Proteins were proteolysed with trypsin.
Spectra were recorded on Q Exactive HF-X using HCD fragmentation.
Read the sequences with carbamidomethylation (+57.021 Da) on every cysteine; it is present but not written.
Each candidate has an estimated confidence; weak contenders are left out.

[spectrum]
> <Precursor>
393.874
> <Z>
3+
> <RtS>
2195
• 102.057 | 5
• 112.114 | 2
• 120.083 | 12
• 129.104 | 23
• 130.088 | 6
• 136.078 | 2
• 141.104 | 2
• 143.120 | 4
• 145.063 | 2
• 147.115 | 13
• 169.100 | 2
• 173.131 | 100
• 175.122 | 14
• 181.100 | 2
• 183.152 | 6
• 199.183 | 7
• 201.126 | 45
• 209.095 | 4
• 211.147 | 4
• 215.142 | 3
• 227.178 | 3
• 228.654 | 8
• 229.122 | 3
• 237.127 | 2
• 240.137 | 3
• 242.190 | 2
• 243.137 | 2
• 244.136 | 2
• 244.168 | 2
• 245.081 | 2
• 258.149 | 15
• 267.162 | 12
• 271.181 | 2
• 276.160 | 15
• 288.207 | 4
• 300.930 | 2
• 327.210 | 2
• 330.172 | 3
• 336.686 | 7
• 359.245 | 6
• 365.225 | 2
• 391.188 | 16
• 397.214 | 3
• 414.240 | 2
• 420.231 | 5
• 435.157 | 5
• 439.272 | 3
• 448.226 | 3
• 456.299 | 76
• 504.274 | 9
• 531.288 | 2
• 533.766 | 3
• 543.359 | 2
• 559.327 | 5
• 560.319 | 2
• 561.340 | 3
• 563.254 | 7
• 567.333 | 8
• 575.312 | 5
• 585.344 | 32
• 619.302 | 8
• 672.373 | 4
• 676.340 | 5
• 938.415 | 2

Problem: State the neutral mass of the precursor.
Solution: A neutral mass of 1178.600 Da follows from (m/z − 1.00728) × 3.

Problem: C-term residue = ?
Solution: Lysine, symbol K.

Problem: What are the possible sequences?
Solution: {"IKN[+0.9840]GFDIDEK": "strong, 95%"}

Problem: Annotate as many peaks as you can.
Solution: [(129.104, "y1-H2O"), (391.188, "y3"), (276.160, "y2"), (258.149, "y2-H2O"), (147.115, "y1"), (120.083, "imm. F"), (504.274, "y4"), (619.302, "y5"), (130.088, "y1-NH3"), (102.057, "imm. E"), (676.340, "b6"), (533.766, "y9++"), (397.214, "b4-NH3"), (938.415, "y8"), (242.190, "b2"), (414.240, "b4")]

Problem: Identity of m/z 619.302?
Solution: The peak at m/z 619.302 comes from y5, that is, the last 5 residues (DIDEK), charge 1+.

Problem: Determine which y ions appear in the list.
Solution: y1, y2, y3, y4, y5, y8 and y9.

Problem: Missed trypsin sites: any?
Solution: 1 left uncut: after K2.

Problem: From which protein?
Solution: Uncharacterized protein (CNY62_02905, A0A291BW23, Brochothrix thermosphacta), residues 1099 to 1108.